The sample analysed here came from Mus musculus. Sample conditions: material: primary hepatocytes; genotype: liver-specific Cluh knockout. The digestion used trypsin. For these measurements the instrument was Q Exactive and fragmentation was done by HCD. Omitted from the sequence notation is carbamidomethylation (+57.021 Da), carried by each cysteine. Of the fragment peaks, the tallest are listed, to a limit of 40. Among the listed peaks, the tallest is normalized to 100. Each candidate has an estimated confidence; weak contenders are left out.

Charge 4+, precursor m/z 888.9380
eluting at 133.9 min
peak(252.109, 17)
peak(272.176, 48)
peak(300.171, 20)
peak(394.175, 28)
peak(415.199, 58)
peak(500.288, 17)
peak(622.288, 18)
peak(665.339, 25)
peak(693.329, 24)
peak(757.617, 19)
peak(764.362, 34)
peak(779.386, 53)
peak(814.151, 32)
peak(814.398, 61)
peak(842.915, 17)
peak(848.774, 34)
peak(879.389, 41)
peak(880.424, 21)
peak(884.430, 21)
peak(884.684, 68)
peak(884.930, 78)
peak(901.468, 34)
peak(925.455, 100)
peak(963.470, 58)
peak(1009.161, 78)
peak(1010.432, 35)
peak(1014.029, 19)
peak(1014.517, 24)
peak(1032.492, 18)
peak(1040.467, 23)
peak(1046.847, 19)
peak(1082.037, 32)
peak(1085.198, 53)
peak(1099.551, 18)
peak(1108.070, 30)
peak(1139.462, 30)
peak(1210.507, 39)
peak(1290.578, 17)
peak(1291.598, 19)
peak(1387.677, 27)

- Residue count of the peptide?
  Length: 32 residues.

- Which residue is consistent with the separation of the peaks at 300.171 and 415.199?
  Observed 115.028, residue mass 115.027, matched to aspartate (D).

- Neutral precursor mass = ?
  3551.723 Da, calculated as (m/z − 1.00728) × 4.

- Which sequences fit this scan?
  - WIDIHNPATNEVVGRVPQSTKAEMDAAVESCK 99%

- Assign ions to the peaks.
  252.109 = int HN | 272.176 = a2 | 300.171 = b2 | 394.175 = y3 | 415.199 = b3 | 622.288 = y5 | 665.339 = b5 | 693.329 = y6 | 764.362 = y7 | 779.386 = b6 | 814.151 = y30++++ | 814.398 = y30++++ isotope | 879.389 = y8 | 884.430 = parent-H2O++++ | 884.684 = parent-NH3++++ | 884.930 = parent-NH3++++ isotope | 901.468 = b16++ | 925.455 = y26+++ | 963.470 = y27+++ | 1009.161 = y28+++ | 1010.432 = y9 | 1014.029 = b18++ | 1032.492 = y19++ | 1046.847 = y29+++ | 1082.037 = y20++ | 1085.198 = y30+++ | 1099.551 = b20-NH3++ | 1108.070 = b20++ | 1139.462 = y10 | 1210.507 = y11 | 1291.598 = b11 | 1387.677 = y26++